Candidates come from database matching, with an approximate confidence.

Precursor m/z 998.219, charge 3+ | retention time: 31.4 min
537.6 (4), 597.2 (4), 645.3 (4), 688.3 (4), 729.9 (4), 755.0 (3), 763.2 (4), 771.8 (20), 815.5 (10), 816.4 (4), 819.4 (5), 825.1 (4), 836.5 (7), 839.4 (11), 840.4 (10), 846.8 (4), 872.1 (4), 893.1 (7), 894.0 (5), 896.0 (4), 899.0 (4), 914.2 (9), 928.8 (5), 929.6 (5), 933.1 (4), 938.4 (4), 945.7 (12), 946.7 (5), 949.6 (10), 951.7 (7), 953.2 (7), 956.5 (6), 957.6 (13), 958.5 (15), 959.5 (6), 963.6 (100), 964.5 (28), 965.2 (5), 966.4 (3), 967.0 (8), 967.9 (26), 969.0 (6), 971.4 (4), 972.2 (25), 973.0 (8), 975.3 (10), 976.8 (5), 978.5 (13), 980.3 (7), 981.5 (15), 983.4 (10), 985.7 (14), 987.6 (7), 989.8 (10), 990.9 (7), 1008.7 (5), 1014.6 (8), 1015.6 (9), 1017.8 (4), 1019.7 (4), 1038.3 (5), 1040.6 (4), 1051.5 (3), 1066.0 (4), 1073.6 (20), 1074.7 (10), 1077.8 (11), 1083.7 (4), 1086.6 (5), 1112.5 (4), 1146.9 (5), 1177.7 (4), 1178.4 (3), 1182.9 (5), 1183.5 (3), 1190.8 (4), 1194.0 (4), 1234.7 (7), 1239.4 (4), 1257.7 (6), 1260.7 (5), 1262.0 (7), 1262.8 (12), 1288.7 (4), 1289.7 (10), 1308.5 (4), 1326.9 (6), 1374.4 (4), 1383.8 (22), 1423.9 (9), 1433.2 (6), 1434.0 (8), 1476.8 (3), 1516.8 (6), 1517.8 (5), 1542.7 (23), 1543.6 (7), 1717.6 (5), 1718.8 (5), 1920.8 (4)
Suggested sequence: KVIEGSSYVTIVTVGEAGEPHPIIVGNVK
Match confidence: near certain, 99%
PTMs: none | Chemical formula: C135H222N34O42 | Calculated monoisotopic mass: 2991.6281 Da | Backbone bonds with an ion: 9 of 28 | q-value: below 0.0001 | Observed mass: 2991.635 Da | Order not fixed by the main ion series: K1-I3, E4-V9, V12-V14, G15-G18, P20-H21, P22-V25, G26-K29
Fragment annotation: 839.4 y8, 896.0 b18^2, 949.6 b28^3 or y28-H2O^3, 958.5 y9-H2O, 963.6 b9, 964.5 b9+i, 965.2 y19^2, 1015.6 y20^2, 1073.6 y10, 1074.7 y10+i, 1077.8 b21^2, 1177.7 b11, 1288.7 b25^2, 1326.9 y26^2, 1423.9 b28^2 or y28-H2O^2, 1476.8 b14, 1516.8 y15, 1517.8 y15+i

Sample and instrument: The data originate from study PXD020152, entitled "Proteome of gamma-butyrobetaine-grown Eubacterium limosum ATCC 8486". The sample was obtained from Eubacterium limosum. Conditions of this sample: strain: ATCC 8486; genome: CP019962.1; material: cells; treatment: gamma-butyrobetaine as growth substrate; dose: 50 mM; medium: defined anaerobic low salt medium. Protein cleavage by trypsin. Measurements were performed with Orbitrap Fusion as the instrument. Fragments were measured at unit resolution, so match them within 0.5 m/z.